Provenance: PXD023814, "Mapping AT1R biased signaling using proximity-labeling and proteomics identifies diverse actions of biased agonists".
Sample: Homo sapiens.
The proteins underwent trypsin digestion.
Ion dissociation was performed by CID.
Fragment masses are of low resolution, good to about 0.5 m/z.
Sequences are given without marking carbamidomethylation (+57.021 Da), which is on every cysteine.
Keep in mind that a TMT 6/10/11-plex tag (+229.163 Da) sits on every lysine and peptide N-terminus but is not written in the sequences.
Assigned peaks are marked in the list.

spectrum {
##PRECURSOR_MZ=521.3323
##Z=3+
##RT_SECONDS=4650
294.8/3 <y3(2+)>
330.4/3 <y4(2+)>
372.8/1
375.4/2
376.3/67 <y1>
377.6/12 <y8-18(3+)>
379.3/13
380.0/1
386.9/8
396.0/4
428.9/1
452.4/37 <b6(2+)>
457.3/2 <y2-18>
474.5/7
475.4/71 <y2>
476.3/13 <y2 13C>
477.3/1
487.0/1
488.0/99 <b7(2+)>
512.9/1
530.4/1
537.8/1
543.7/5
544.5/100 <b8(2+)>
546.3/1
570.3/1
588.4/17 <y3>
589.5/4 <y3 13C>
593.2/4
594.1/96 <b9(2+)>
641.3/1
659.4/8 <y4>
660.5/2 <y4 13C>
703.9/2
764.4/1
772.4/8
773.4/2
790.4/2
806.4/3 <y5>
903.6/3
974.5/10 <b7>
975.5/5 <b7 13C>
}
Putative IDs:
- AIRADFALVK (confidence 99%)
Precursor error: -0.4 ppm | Matched intensity: 88% | Cleavages seen: 5 of 9 | Species: Homo sapiens | Precursor neutral mass: 1560.975 Da